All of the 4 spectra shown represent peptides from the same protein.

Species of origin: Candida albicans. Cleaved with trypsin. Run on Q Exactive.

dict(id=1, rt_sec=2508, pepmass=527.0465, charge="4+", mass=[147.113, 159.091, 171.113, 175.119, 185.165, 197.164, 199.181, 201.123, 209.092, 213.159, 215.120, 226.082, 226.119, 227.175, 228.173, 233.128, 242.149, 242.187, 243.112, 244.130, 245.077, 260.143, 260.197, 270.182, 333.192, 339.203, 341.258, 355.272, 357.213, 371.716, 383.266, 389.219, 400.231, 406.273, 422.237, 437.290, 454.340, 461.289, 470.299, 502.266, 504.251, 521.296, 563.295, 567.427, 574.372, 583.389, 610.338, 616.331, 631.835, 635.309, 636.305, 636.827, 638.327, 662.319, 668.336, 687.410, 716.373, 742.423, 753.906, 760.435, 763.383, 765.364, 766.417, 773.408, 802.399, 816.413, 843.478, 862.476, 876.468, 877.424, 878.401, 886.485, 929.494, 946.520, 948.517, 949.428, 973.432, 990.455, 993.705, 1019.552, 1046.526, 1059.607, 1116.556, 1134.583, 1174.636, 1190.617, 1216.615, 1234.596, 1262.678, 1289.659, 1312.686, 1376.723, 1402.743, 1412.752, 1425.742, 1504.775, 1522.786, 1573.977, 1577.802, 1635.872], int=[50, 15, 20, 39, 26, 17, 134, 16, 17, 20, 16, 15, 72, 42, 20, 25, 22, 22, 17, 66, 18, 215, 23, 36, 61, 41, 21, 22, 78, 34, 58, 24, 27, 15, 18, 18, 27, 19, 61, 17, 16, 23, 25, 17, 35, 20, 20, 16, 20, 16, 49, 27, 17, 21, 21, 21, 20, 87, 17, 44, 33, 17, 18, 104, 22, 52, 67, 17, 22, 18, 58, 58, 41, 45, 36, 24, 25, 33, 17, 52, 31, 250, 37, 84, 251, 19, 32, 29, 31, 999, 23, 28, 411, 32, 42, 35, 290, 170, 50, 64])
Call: IIDKIPYKDASTGELKWK - confident
Peak assignments:
147.113	y1+
333.192	y2+
461.289	y3+
574.372	y4+
760.435	y6+
948.517	y8+
1019.552	y9+
1134.583	y10+
1262.678	y11+
631.835	y11++
1425.742	y12+
1522.786	y13+
1635.872	y14+
227.175	b2+
470.299	b4+
583.389	b5+
1402.743	b13+
742.423	y6-H2O+
371.716	y6-H2O++
843.478	y7-H2O+
422.237	y7-H2O++
1116.556	y10-H2O+
1504.775	y13-H2O+
199.181	a2+
357.213	int(IDK)
389.219	int(PYK)
662.319	int(PYKDAS)
159.091	imm. W

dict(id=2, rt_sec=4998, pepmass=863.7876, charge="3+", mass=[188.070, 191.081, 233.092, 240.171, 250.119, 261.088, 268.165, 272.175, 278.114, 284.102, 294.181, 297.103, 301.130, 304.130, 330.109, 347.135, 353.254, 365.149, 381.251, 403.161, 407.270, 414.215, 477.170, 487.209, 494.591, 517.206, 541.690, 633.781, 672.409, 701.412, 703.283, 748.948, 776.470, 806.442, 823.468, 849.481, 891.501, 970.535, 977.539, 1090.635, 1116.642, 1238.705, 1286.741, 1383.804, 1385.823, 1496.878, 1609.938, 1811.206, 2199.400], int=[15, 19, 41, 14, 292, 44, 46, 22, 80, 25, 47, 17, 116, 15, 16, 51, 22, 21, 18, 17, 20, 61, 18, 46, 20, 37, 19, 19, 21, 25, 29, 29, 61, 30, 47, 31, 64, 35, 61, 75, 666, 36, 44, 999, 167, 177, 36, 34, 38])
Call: NYSEWNWILPGIPKDQLQLFK - confident
Peak assignments:
294.181	y2+
407.270	y3+
268.165	y4++
776.470	y6+
891.501	y7+
1116.642	y9+
1286.741	y11+
1383.804	y12+
1496.878	y13+
748.948	y13++
1609.938	y14+
278.114	b2+
365.149	b3+
261.088	b2-NH3+
347.135	b3-H2O+
477.170	b4-NH3+
250.119	a2+
301.130	int(WN)
381.251	int(ILPG)
403.161	int(SEW)
414.215	int(NWI)
487.209	int(WNW)
517.206	int(SEWN)

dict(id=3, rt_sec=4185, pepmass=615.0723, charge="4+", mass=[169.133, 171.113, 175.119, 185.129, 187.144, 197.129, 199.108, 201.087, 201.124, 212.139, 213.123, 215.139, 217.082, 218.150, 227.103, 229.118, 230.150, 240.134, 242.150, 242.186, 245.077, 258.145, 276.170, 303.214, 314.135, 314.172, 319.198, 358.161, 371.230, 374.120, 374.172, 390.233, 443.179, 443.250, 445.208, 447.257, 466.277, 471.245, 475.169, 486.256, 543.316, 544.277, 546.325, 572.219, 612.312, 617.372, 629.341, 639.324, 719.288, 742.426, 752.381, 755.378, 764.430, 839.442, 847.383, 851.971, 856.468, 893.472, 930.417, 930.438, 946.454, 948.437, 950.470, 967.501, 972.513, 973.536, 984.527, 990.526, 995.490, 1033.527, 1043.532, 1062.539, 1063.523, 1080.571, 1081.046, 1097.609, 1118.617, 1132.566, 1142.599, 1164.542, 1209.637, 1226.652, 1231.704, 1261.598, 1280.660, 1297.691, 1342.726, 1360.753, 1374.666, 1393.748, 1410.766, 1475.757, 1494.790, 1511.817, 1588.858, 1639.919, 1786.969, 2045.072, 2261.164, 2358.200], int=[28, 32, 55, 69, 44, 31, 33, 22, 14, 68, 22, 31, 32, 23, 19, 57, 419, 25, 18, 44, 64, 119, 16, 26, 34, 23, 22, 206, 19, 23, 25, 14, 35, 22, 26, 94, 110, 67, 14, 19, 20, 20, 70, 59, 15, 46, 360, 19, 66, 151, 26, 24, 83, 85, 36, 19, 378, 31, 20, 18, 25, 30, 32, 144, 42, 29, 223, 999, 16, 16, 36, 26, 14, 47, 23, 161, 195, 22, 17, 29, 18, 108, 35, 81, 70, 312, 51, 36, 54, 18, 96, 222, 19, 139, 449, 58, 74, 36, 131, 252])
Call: VPTDEEFKTIAELQNLYYKR - confident
Peak assignments:
175.119	y1+
303.214	y2+
466.277	y3+
629.341	y4+
742.426	y5+
856.468	y6+
984.527	y7+
1097.609	y8+
1226.652	y9+
1297.691	y10+
1410.766	y11+
1511.817	y12+
1639.919	y13+
2045.072	y16+
2261.164	y18+
2358.200	y19+
197.129	b2+
946.454	b8+
612.312	y4-NH3+
839.442	y6-NH3+
967.501	y7-NH3+
1209.637	y9-NH3+
1280.660	y10-NH3+
1393.748	y11-NH3+
1494.790	y12-NH3+
169.133	a2+
314.135	int(PTD)
314.172	int(IAE)
374.120	int(DEE)
443.179	int(PTDE)
475.169	int(TDEE)
572.219	int(PTDEE)
719.288	int(PTDEEF)

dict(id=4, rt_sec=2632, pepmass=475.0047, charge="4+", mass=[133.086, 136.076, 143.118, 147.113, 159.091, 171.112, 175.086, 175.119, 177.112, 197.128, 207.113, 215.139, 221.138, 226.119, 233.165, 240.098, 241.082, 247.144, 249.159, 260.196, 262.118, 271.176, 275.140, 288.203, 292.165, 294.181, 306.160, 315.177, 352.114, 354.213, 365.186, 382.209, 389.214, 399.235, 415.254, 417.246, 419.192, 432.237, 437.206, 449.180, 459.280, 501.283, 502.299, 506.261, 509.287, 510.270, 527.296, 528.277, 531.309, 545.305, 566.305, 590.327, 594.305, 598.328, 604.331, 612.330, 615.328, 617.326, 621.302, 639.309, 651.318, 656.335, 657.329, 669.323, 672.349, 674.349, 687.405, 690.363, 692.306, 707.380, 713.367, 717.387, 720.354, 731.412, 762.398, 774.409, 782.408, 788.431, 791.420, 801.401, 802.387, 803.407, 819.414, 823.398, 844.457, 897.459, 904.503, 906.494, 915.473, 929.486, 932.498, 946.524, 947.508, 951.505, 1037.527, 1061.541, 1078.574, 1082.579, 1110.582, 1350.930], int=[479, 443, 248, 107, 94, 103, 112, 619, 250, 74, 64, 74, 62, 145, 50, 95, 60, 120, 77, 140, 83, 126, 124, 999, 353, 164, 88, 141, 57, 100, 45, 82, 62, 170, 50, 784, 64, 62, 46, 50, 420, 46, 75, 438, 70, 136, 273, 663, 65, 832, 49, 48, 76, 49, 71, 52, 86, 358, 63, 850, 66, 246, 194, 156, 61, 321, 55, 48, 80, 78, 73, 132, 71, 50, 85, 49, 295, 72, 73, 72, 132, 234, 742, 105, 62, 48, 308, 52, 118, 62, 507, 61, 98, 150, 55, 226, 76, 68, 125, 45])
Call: YKPQKFNFGLEQEIR - confident
Peak assignments:
175.119	y1+
288.203	y2+
417.246	y3+
545.305	y4+
674.349	y5+
844.457	y7+
292.165	b2+
389.214	b3+
906.494	b7+
1110.582	b9+
612.330	b10++
271.176	y2-NH3+
399.235	y3-H2O+
527.296	y4-H2O+
528.277	y4-NH3+
656.335	y5-H2O+
657.329	y5-NH3+
275.140	b2-NH3+
1082.579	a9+
354.213	int(KPQ)
501.283	int(PQKF)
615.328	int(PQKFN)
762.398	int(PQKFNF)
136.076	imm. Y

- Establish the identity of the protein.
  Uncharacterized protein (CAALFM_C202310WA, A0A1D8PGJ9).

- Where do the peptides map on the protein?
  YKPQKFNFGLEQEIR (15-29), VPTDEEFKTIAELQNLYYKR (51-70), NYSEWNWILPGIPKDQLQLFK (71-91), IIDKIPYKDASTGELKWK (110-127).

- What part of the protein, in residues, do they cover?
  Residue count: 74 covered of 248 total (30%).